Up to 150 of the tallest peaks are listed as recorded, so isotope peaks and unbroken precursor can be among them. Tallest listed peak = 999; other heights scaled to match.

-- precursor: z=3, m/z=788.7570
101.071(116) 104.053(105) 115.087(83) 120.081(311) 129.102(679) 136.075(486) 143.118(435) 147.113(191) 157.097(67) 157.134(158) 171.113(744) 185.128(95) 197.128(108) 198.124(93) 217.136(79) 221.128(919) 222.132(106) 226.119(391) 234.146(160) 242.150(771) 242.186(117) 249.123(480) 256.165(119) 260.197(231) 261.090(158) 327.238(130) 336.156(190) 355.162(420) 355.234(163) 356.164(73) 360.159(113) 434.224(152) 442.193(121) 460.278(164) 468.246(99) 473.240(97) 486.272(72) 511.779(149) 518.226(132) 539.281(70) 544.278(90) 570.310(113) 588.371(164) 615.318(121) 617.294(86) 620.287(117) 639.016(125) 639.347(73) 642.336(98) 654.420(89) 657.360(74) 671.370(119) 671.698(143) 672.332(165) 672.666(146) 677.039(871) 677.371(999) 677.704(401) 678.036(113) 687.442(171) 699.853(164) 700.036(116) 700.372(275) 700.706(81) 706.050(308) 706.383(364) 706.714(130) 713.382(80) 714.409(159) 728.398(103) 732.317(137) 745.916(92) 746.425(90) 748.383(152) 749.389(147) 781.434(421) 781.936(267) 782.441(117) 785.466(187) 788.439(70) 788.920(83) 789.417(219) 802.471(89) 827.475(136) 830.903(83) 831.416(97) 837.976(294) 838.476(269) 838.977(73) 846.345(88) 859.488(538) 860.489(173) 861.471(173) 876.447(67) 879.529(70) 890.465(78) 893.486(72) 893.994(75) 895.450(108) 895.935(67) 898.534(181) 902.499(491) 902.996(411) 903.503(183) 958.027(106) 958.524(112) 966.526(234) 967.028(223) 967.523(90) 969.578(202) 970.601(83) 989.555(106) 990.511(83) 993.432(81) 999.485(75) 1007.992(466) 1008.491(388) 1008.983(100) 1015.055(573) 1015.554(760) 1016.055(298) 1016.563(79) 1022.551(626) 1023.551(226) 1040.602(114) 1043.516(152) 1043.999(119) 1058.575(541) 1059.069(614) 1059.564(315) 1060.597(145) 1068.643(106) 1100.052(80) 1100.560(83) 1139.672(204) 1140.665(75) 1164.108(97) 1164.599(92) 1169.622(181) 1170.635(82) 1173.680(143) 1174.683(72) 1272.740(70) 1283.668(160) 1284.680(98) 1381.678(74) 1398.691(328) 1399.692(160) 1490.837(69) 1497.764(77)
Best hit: TFSPQEIASMVLAKLKADAESK (0.99)
Formula: C104H174N26O34S | Calculated monoisotopic mass: 2363.2406 Da | Backbone bonds with an ion: 17 of 21 | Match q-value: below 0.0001 | From protein: Chaperone protein DnaK (dnaK, B2UKV6) | Residues whose order the peaks leave open: T1-F2, S9-M10, A17-D18, A19-E20
Interpreted peaks: 101.071 -> Imm-Q, 104.053 -> Imm-M, 120.081 -> Imm-F, 129.102 -> y1-H2O, 147.113 -> y1, 221.128 -> a2, 222.132 -> a2 M+1, 234.146 -> y2, 249.123 -> b2, 336.156 -> b3, 355.162 -> internal-PQE, 356.164 -> internal-PQE M+1, 434.224 -> y4, 442.193 -> internal-SPQE, 468.246 -> internal-PQEI, 539.281 -> internal-PQEIA, 620.287 -> y6, 677.039 -> y19 3+, 677.371 -> y19 3+ M+1, 677.704 -> y19 3+ M+2, 678.036 -> y19 3+ M+3, 706.050 -> y20 3+, 706.383 -> y20 3+ M+1, 706.714 -> y20 3+ M+2, 745.916 -> y14 2+, 748.383 -> y7, 749.389 -> y7 M+1, 781.434 -> y15 2+, 781.936 -> y15 2+ M+1, 782.441 -> y15 2+ M+2, 837.976 -> y16 2+, 838.476 -> y16 2+ M+1, 838.977 -> y16 2+ M+2, 861.471 -> y8, 893.486 -> y17-H2O 2+, 893.994 -> y17-H2O 2+ M+1, 902.499 -> y17 2+, 902.996 -> y17 2+ M+1, 903.503 -> y17 2+ M+2, 966.526 -> y18 2+, 967.028 -> y18 2+ M+1, 967.523 -> y18 2+ M+2, 989.555 -> y9, 1015.055 -> y19 2+, 1015.554 -> y19 2+ M+1, 1016.055 -> y19 2+ M+2, 1016.563 -> y19 2+ M+3, 1058.575 -> y20 2+, 1059.069 -> y20 2+ M+1, 1059.564 -> y20 2+ M+2, 1060.597 -> y10, 1173.680 -> y11, 1174.683 -> y11 M+1, 1272.740 -> y12, 1490.837 -> y14
Another precursor seems to contribute: VAALMEVLKLAPQEYVDNFYGDVKAEIK, charge 4, m/z 789.17; its peaks: 171.113 -> b2, 242.150 -> b3, 260.197 -> y2, 355.234 -> b4, 460.278 -> y4, 486.272 -> b5, 588.371 -> y5, 615.318 -> b6, 687.442 -> y6, 802.471 -> y7, 827.475 -> b8, 859.488 -> y8, 1022.551 -> y9, 1068.643 -> b10, 1169.622 -> y10, 1283.668 -> y11, 1398.691 -> y12, 1497.764 -> y13

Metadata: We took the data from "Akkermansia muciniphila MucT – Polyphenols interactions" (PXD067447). Species: Akkermansia muciniphila ATCC BAA-835. Conditions of this sample: strain: MucT (ATCC BAA-835); material: cells; medium: basal medium; treatment: vehicle control; time: 21 h. Proteolytic enzyme: trypsin. Spectra were acquired by HCD fragmentation; the instrument was Orbitrap Exploris 480.